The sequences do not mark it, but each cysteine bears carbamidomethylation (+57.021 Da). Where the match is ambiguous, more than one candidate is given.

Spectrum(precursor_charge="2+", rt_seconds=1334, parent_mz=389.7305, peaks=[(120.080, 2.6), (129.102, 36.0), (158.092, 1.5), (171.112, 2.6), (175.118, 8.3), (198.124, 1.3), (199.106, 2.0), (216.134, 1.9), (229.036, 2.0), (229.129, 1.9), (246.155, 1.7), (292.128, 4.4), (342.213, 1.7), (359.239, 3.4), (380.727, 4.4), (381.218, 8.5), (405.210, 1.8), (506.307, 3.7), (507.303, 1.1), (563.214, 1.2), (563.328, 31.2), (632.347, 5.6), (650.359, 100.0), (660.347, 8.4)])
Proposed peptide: KSGFLAR
Chance of being right: 0.99
Mods: none | Chemical formula: C35H59N11O9 | Monoisotopic mass: 777.4497 Da | Precursor mass error: -4.2 ppm | Matched intensity: 78% | Source protein: PH and SEC7 domain-containing protein 3 (PSD3, Q9NYI0) | Order not fixed by the main ion series: none
Fragment annotation:
120.080,Imm-F
158.092,y1-NH3
175.118,y1
198.124,b2-H2O
199.106,b2-NH3
216.134,b2
229.129,y2-NH3
246.155,y2
292.128,internal-SGF
342.213,y3-NH3
359.239,y3
380.727,prec-H2O 2+
381.218,prec-NH3 2+
405.210,internal-SGFL
506.307,y4
563.328,y5
632.347,y6-H2O
650.359,y6

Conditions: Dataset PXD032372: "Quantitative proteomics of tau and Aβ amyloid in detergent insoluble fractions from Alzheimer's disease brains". organism=Homo sapiens. enzyme=Lys-N. MS/MS on Orbitrap Eclipse, fragmentation by HCD.